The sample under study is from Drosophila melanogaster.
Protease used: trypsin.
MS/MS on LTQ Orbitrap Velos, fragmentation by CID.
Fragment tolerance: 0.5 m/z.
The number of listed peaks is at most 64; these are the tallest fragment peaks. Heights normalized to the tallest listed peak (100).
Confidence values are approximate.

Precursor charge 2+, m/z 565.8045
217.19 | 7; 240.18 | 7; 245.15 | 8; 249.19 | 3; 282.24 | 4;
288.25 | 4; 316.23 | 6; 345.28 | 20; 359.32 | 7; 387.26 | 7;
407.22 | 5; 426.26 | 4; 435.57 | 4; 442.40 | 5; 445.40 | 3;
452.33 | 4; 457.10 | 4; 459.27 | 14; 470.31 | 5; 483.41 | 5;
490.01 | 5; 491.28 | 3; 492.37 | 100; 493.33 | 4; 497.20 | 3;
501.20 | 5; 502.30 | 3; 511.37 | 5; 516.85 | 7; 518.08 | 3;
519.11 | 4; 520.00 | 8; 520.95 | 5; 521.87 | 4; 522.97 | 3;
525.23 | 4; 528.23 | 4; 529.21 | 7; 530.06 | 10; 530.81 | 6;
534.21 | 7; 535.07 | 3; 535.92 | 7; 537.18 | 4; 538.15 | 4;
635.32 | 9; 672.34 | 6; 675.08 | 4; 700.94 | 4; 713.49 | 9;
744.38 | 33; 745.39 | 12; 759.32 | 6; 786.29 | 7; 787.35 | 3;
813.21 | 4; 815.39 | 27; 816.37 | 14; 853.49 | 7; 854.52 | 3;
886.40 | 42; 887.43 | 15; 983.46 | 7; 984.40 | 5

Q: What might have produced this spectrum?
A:
  FPAAWVNPTK, 99%

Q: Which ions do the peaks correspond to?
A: 345.28 y(3) +PTK | 459.27 y(4) +N | 744.38 y(6) +WV | 815.39 y(7) +A | 886.40 y(8) +A | 983.46 y(9) +P | 492.37 y(9)^2 | 245.15 b(2) +FP | 316.23 b(3) +A | 387.26 b(4) +A | 672.34 b(6) +WV | 786.29 b(7) +N | 217.19 a(2) | 288.25 a(3) | 745.39 y(6)+i | 787.35 b(7)+i | 816.37 y(7)+i | 887.43 y(8)+i

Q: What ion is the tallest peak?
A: The ion y(9)^2 accounts for m/z 492.37: the last 9 residues (PAAWVNPTK), charge 2+.

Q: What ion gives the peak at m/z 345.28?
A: The peak at m/z 345.28 is the ion y(3), which here means the last 3 residues (PTK), charge 1+.

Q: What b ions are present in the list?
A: b2, b3, b4, b6 and b7.

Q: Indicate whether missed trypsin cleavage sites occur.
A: Zero missed sites.